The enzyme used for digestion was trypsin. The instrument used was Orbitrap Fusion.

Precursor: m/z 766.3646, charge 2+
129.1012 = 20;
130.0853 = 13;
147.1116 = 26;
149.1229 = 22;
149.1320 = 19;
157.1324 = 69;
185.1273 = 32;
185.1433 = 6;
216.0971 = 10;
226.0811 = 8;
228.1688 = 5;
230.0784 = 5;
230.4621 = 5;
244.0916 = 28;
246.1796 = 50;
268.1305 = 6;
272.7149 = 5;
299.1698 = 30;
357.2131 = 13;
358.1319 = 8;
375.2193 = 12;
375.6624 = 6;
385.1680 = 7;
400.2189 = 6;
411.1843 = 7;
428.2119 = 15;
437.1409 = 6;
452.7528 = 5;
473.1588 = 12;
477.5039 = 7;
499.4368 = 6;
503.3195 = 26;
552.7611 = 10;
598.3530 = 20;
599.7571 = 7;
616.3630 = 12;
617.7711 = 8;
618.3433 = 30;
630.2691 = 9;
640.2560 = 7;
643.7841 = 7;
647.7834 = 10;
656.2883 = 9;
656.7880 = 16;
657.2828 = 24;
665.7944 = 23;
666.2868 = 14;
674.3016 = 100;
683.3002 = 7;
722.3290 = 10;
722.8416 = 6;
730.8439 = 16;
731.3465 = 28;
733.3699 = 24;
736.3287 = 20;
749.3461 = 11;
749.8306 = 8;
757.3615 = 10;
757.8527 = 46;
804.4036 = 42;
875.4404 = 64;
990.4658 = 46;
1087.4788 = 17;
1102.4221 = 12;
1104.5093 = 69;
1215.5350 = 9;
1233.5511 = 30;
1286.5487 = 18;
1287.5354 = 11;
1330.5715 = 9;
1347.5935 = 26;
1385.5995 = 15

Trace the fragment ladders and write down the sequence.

Precursor m/z 766.3646 at 2+ works out to 1530.715 Da neutral mass.

Starting from water plus a proton (19.018), the y series reads from the C-terminus:
y1 147.1116: +128.0938 = K
y2 246.1796: +99.0680 = V
y3 375.2193: +129.0397 = E
y4 503.3195: +128.1002 = K
y5 618.3433: +115.0238 = D
y6 733.3699: +115.0266 = D
y7 804.4036: +71.0337 = A
y8 875.4404: +71.0368 = A
y9 990.4658: +115.0254 = D
y10 1104.5093: +114.0435 = N
y11 1233.5511: +129.0418 = E
y12 1347.5935: +114.0424 = N
From the final y ion to the whole peptide (MH+): 184.13 = tentatively A + L/I, order unknown

b ions, from the N-terminus, starting at a proton (1.007):
b2 185.1273: +184.1200 = tentatively A + L/I, order unknown
b3 299.1698: +114.0425 = N
b4 428.2119: +129.0421 = E
b6 657.2828: +229.0709 = tentatively D + N, order unknown
b(n) 1286.5487: +629.2659 = an unassigned stretch
b(n) 1385.5995: +99.0508 = V
The gap from the last b ion to the whole peptide (MH+, less water) is 128.11, which corresponds to K

These steps get as far as [184.1200]NENDAADDKEVK, leaving the gaps open.

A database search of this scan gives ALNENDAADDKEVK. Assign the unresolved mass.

184.1200 Da is AL, whose residues add up to 184.121.
Peptide mass: 1530.716 Da (calculated).

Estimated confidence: very high, 99%
Annotation: 129.1012 y1-H2O, 130.0853 y1-NH3, 147.1116 y1, 157.1324 a2, 185.1273 b2, 216.0971 int NE-CO, 226.0811 int NE-H2O, 228.1688 y2-H2O, 244.0916 int NE, 246.1796 y2, 299.1698 b3, 357.2131 y3-H2O, 358.1319 int NEN, 375.2193 y3, 400.2189 a4, 411.1843 b4-NH3, 428.2119 b4, 473.1588 int NEND, 503.3195 y4, 552.7611 y10(2+), 618.3433 y5, 640.2560 b6-NH3, 657.2828 b6, 665.7944 y12-NH3(2+), 674.3016 y12(2+), 722.3290 y13-NH3(2+), 730.8439 y13(2+), 731.3465 y13(2+) iso1, 733.3699 y6, 757.3615 prec-H2O(2+), 757.8527 prec-NH3(2+), 804.4036 y7, 875.4404 y8, 990.4658 y9, 1087.4788 y10-NH3, 1104.5093 y10, 1215.5350 y11-H2O, 1233.5511 y11, 1286.5487 b12, 1330.5715 y12-NH3, 1347.5935 y12, 1385.5995 b13